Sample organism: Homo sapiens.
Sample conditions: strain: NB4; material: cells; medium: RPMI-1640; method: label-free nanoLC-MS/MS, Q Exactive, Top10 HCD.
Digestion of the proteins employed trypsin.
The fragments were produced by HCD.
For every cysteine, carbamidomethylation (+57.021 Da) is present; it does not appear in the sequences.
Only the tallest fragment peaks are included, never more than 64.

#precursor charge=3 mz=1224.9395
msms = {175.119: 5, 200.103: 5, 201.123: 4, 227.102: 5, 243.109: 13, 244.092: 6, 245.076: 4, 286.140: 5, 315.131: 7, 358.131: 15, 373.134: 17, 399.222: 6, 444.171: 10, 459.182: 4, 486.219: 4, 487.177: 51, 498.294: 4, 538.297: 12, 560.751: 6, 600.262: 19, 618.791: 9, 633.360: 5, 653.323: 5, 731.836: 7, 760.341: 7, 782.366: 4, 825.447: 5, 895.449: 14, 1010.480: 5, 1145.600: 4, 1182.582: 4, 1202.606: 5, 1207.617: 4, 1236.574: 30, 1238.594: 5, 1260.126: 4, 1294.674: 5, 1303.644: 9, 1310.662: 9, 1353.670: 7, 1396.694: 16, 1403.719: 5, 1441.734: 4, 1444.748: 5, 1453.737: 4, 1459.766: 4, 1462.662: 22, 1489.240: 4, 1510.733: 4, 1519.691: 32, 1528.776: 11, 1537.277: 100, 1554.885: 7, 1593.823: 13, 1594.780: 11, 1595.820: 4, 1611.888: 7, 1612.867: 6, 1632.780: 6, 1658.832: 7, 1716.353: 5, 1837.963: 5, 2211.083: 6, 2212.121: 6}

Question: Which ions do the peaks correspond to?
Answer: 175.119 y1, 201.123 LS internal, 227.102 PE internal, 243.109 b2, 244.092 QD internal, 245.076 DE internal, 358.131 b3, 373.134 QDE internal, 459.182 a4, 486.219 QDEI internal, 487.177 b4, 538.297 y4, 600.262 b5, 618.791 y10++, 653.323 y5, 731.836 y12++, 760.341 y13++, 782.366 y6, 895.449 y7, 1010.480 y8, 1145.600 b22-H2O++, 1236.574 y10, 1260.126 y22++, 1303.644 y23++, 1310.662 b12, 1396.694 y25++, 1462.662 y12, 1510.733 b28++, 1519.691 y13, 1528.776 y28-NH3++, 1537.277 y28++, 1593.823 y29++, 1632.780 y14

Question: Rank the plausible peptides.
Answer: [+43.0058]-AQDEIPALSVSRPQTGLSFLGPEPEDLEDLYSR (confidence 99%)

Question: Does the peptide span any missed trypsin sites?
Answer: Zero missed sites.

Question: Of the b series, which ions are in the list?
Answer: b2, b3, b4, b5, b12 and b28.

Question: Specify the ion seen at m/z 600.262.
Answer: That's b5 at m/z 600.262, in other words the first 5 residues (AQDEI), charge 1+.

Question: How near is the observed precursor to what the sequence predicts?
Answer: By calculation the m/z is 1224.9391, which means an error of +0.3 ppm.